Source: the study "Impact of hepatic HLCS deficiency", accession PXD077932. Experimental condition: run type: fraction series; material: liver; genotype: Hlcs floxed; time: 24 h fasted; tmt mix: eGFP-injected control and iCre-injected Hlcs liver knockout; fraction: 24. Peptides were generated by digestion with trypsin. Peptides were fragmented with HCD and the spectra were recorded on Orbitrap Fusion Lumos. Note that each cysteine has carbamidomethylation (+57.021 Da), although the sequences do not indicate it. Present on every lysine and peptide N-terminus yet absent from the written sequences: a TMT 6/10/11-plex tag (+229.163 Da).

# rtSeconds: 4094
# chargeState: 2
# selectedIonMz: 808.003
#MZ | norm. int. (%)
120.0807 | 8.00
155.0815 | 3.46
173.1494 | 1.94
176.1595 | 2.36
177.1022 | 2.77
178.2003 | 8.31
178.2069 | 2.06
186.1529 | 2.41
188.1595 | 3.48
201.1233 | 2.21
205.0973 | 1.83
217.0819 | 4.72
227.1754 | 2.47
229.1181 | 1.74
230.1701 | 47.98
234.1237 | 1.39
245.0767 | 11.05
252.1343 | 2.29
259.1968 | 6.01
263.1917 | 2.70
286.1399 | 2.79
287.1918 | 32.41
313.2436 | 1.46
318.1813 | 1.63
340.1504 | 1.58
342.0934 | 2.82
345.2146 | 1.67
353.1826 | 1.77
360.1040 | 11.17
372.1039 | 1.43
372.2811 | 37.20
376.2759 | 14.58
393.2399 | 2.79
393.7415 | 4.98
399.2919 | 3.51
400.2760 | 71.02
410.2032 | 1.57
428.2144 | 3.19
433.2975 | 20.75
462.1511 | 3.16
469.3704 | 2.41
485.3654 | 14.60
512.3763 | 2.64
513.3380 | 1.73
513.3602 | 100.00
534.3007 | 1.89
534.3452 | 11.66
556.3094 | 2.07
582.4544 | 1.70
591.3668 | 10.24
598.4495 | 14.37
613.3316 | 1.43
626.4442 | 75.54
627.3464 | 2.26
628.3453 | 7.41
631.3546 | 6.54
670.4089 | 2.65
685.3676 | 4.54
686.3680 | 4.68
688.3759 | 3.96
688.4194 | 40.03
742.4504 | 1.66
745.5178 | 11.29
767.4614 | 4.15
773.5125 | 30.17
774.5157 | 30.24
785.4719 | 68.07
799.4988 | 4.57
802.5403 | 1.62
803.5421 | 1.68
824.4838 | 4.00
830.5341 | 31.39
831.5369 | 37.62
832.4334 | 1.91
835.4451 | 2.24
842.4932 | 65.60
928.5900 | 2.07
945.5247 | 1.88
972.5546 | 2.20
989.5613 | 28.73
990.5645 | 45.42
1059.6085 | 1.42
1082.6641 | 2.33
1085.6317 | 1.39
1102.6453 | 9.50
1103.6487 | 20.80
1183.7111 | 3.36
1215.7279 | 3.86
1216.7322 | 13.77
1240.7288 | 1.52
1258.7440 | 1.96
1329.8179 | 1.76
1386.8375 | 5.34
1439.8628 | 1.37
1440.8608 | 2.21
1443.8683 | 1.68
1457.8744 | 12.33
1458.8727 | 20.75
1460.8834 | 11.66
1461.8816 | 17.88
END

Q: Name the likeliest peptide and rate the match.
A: GILLFGPPGTGK, 0.99

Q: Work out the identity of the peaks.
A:
m/z 376.2759: y1 +K
m/z 433.2975: y2 +G
m/z 534.3452: y3 +T
m/z 591.3668: y4 +G
m/z 688.4194: y5 +P
m/z 785.4719: y6 +P
m/z 393.2399: y6++
m/z 842.4932: y7 +G
m/z 989.5613: y8 +F
m/z 1102.6453: y9 +L
m/z 1215.7279: y10 +L
m/z 287.1918: b1 +G
m/z 400.2760: b2 +I
m/z 513.3602: b3 +L
m/z 626.4442: b4 +L
m/z 773.5125: b5 +F
m/z 830.5341: b6 +G
m/z 670.4089: y5-H2O
m/z 767.4614: y6-H2O
m/z 824.4838: y7-H2O
m/z 259.1968: a1
m/z 372.2811: a2
m/z 485.3654: a3
m/z 598.4495: a4
m/z 745.5178: a5
m/z 802.5403: a6
m/z 155.0815: int GP
m/z 177.1022: int FG-CO
m/z 205.0973: int FG
m/z 227.1754: int IL
m/z 252.1343: int GPP
m/z 318.1813: int LFG
m/z 353.1826: int PPGT
m/z 410.2032: int PPGTG
m/z 120.0807: Imm-F
m/z 230.1701: whole tag
m/z 774.5157: b5 isotope
m/z 803.5421: a6 isotope

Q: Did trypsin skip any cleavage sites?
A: Missed cleavages: none.

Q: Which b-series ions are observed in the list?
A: b1, b2, b3, b4, b5 and b6.